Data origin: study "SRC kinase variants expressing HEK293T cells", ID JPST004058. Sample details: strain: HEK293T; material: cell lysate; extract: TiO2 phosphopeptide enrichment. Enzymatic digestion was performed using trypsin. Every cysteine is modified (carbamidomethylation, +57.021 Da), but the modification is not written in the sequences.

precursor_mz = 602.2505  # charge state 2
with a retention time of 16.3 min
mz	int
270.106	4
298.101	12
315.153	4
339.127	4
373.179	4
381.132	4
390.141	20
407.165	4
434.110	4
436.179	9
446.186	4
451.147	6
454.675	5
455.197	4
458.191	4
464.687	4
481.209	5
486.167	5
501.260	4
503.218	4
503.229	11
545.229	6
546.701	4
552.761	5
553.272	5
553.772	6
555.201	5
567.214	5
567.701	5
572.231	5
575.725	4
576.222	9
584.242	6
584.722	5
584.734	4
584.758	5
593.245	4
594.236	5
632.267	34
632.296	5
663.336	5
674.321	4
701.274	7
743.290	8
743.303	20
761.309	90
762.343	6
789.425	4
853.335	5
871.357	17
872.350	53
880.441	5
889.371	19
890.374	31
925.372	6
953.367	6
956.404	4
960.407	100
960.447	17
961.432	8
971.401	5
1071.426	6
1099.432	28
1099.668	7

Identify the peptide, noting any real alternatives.
NEAQEEIY[+79.9663]K, 0.99

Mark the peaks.
960.407 [y7], 761.309 [y5], 872.350 [y6-NH3], 632.267 [y4], 743.303 [y5-H2O], 390.141 [y2], 889.371 [y6], 871.357 [y6-H2O], 298.101 [b3-NH3], 503.229 [y3], 436.179 [y6-H2O++], 701.274 [b6], 545.229 [y8++], 572.231 [b5], 555.201 [b5-NH3], 486.167 [internal EIY[+79.9663]], 458.191 [internal EAQE], 593.245 [precursor-H2O++]

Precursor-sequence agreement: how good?
The m/z should be 602.2501 in theory, so the error is +0.7 ppm.

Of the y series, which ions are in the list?
y2, y3, y4, y5, y6, y7 and y8.

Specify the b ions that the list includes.
b5 and b6.

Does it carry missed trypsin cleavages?
None were missed.